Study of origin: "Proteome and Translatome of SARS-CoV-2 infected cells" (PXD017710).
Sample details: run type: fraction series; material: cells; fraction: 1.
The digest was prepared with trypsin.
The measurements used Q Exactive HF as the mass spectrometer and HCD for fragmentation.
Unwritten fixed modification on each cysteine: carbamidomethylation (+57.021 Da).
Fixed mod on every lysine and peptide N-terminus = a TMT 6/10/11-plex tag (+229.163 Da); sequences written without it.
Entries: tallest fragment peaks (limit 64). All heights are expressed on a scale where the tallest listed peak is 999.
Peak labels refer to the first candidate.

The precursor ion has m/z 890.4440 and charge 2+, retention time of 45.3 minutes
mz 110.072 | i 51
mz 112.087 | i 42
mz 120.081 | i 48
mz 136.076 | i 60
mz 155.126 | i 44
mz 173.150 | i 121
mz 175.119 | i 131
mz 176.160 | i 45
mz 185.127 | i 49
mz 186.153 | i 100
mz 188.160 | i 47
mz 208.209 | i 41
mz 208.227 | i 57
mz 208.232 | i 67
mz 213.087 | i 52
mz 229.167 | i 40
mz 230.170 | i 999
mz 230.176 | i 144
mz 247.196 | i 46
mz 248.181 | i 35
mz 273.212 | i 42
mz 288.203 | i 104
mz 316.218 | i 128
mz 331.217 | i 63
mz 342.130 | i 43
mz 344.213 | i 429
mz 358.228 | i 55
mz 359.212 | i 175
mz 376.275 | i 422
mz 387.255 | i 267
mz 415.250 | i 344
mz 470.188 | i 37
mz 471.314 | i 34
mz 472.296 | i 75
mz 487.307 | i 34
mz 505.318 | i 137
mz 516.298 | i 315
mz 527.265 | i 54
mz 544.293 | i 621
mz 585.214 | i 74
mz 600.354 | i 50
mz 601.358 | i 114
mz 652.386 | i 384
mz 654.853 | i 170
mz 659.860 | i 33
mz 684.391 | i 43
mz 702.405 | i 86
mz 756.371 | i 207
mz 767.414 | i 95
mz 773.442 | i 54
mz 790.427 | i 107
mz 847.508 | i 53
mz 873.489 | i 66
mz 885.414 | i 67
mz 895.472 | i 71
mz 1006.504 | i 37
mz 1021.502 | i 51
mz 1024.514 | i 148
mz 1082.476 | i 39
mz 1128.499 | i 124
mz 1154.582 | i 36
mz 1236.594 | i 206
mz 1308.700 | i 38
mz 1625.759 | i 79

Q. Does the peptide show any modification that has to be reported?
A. No, none to report.

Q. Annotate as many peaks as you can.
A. 376.275 y1 +K, 505.318 y2 +E, 652.386 y3 +F, 767.414 y4 +D, 895.472 y5 +Q, 1024.514 y6 +E, 1236.594 y8 +PD, 344.213 b1 +N, 415.250 b2 +A, 544.293 b3 +E, 756.371 b5 +PD, 885.414 b6 +E, 1128.499 b8 +QD, 487.307 y2-H2O, 1006.504 y6-H2O, 527.265 b3-NH3, 316.218 a1, 387.255 a2, 516.298 a3, 213.087 PD internal, 342.130 EPD internal, 470.188 PDEQ internal, 585.214 PDEQD internal, 120.081 Imm-F, 230.170 cleaved tag

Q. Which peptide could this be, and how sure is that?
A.
#1 NAEPDEQDFEK: high, 99%

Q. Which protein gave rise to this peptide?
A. Elongin-A (ELOA, Q14241), residues 81 to 91.

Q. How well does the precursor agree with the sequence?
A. By calculation the m/z is 890.4437, which means an error of +0.3 ppm.

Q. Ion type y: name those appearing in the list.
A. y1, y2, y3, y4, y5, y6 and y8.

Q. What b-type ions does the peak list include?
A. b1, b2, b3, b5, b6 and b8.